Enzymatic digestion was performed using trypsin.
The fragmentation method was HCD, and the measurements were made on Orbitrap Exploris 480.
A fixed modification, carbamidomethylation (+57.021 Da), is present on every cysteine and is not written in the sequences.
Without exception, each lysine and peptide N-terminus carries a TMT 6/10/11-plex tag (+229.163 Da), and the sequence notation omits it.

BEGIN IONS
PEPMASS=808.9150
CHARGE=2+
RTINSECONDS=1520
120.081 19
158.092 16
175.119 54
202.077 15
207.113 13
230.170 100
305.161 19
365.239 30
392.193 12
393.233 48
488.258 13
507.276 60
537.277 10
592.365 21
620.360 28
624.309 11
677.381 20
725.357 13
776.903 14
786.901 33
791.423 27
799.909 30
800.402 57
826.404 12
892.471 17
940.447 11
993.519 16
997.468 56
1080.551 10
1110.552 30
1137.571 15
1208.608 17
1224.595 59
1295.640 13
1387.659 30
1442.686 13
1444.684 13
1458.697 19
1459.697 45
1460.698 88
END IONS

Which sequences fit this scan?
YNLGNTTSGASFR (99%)

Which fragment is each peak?
120.081 imm. F
158.092 y1-NH3
175.119 y1
230.170 cleaved tag
305.161 y2-NH3
365.239 a1
392.193 y3-NH3
393.233 b1
507.276 b2
537.277 y5
592.365 a3
620.360 b3
624.309 y6
677.381 b4
725.357 y7
791.423 b5
799.909 precursor-H2O^2
800.402 precursor-NH3^2
826.404 y8
892.471 b6
940.447 y9
993.519 b7
997.468 y10
1080.551 b8
1110.552 y11
1137.571 b9
1208.608 b10
1224.595 y12
1295.640 b11